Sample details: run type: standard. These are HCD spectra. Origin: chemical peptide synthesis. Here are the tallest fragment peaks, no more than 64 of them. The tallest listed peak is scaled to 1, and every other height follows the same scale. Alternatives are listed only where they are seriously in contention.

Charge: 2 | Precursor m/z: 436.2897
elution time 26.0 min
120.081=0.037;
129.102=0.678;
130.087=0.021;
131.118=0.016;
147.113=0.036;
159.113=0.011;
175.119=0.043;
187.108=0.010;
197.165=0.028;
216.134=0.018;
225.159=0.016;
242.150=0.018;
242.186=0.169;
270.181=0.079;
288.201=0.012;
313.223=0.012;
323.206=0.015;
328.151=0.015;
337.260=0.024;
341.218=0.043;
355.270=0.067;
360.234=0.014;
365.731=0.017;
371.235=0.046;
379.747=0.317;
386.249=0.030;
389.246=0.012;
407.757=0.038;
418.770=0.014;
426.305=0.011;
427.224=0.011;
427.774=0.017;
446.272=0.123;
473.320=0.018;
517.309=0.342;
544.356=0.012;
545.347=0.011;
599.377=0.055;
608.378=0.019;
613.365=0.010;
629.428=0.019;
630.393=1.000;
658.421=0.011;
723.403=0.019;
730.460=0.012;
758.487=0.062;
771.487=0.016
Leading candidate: IKLAGTLR, 0.99
Mods: none; Molecular formula: C39H74N12O10; Calculated monoisotopic mass: 870.5651 Da; Cleavages seen: 7 of 7; Precursor neutral mass: 870.565 Da
Interpreted peaks: 630.39 = y6 | 517.31 = y5 | 379.75 = y7++ | 242.19 = b2 | 446.27 = y4 | 355.27 = b3 | 758.49 = y7 | 175.12 = y1 | 337.26 = b3-H2O | 242.15 = internal LAG | 427.77 = precursor-NH3++ | 225.16 = b2-NH3 | 389.25 = y3 | 313.22 = internal KLA | 288.20 = y2 | 426.31 = b4 | 613.37 = y6-NH3